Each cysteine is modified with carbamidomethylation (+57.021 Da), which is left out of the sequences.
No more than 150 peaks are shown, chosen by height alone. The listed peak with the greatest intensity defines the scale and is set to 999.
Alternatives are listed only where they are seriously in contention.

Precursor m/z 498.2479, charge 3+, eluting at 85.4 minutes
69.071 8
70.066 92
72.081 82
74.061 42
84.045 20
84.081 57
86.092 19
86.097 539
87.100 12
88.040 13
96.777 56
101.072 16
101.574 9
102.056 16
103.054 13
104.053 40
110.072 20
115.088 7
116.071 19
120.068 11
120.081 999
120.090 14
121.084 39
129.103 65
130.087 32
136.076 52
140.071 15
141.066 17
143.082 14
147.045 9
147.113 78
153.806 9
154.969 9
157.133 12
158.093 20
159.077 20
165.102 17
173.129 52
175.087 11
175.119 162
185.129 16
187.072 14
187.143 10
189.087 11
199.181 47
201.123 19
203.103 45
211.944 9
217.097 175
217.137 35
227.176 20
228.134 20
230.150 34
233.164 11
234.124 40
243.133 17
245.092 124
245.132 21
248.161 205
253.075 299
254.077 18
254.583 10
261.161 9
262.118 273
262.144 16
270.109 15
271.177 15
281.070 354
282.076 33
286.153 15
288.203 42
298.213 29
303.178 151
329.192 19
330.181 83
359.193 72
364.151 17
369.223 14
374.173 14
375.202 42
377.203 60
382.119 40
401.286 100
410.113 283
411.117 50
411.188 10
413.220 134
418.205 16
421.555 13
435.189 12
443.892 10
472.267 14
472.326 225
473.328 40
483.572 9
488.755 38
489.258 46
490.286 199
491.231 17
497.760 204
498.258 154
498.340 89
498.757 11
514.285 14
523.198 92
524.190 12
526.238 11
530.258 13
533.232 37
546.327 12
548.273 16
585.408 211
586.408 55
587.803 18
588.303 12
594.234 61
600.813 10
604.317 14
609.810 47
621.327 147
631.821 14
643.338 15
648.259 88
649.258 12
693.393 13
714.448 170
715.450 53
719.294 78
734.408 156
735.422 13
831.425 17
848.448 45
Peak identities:
- y1, 175.119
- y2, 303.178
- y3, 418.205
- y4, 533.232
- y5, 648.259
- y6, 719.294
- b2, 227.176
- b3, 298.213
- b5, 514.285
- y1-NH3, 158.093
- y2-NH3, 286.153
- a2, 199.181
- int(SEF), 364.151
- int(ASEF), 435.189
- imm(E-H2O), 84.045
- imm(L/I), 86.097
- imm(D), 88.040
- imm(Q), 101.072
- imm(E), 102.056
- imm(F), 120.081
- imm(L/I) isotope, 87.100
- imm(F) isotope, 121.084
- y5 isotope, 649.258
What it could be: {"IIASEFLADDDQR": "99%"}
Modifications: none | Mass error: +0.9 ppm | Backbone bonds with an ion: 9 of 12 | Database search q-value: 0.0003 | Precursor neutral mass: 1491.722 Da
Probably mixed in: FNLMLETK, 2+, precursor 498.26. Ions: y1 147.113, y2 248.161, b2 262.118, b3 375.202, y3 377.203, y4 490.286, y5 621.327, y6 734.408

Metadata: Species listed for the study: Escherichia coli and Bacillus subtilis subsp. subtilis 6051-HGW. The proteins were cleaved with trypsin. Run on Q Exactive Plus, fragmented with HCD.